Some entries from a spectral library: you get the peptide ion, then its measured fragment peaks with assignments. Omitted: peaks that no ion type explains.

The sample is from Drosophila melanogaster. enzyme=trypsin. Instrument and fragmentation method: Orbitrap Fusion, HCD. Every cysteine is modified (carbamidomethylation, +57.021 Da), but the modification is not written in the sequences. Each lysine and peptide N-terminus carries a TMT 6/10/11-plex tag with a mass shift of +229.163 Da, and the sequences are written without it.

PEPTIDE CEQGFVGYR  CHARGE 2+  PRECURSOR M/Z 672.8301
112.087   14 <immonium R-NH3>,
120.081   50 <immonium F>,
136.076   70 <immonium Y>,
157.109   5 <y1-H2O>,
158.092   40 <y1-NH3>,
175.119   100 <y1>,
193.097   29 <internal GY-CO>,
221.092   8 <internal GY>,
230.170   100 <tag ion>,
304.164   6 <internal GFV>,
321.156   15 <y2-NH3>,
333.155   6 <internal QGF>,
338.182   7 <y2>,
362.206   16 <a1>,
378.177   20 <y3-NH3>,
390.200   22 <b1>,
395.204   16 <y3>,
432.224   4 <internal QGFV>,
477.245   5 <y4-NH3>,
491.249   14 <a2>,
494.271   13 <y4>,
519.244   30 <b2>,
619.307   10 <a3>,
647.303   15 <b3>,
663.825   5 <prec-H2O++>,
676.330   5 <a4>,
698.363   19 <y6>,
704.323   77 <b4>,
809.393   8 <y7-NH3>,
823.397   44 <a5>,
826.420   35 <y7>,
851.392   73 <b5>,
922.467   9 <a6>,
937.449   4 <y8-H2O>,
950.458   21 <b6>,
955.463   23 <y8>,
1007.482   39 <b7>
ID confidence: 99%

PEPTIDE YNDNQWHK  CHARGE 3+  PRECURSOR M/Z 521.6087
110.071   94 <immonium H>,
136.075   20 <immonium Y>,
159.091   86 <immonium W>,
230.169   85 <tag ion>,
257.170   36 <y2++>,
376.275   100 <y1>,
393.233   28 <b1>,
507.276   31 <b2>,
513.334   85 <y2>,
622.303   67 <b3>,
699.415   21 <y3>,
736.347   36 <b4>,
836.407   26 <a5>,
864.403   24 <b5>
ID confidence: 99%

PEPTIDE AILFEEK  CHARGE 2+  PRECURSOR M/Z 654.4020
120.081   31 <immonium F>,
230.169   100 <tag ion>,
273.213   27 <a1>,
301.206   71 <b1>,
376.276   50 <y1>,
386.296   12 <a2>,
414.293   64 <b2>,
505.318   21 <y2>,
527.373   28 <b3>,
634.362   20 <y3>,
781.429   30 <y4>,
803.485   18 <b5>,
894.514   25 <y5>,
932.527   14 <b6>,
1007.598   16 <y6>
ID confidence: 99%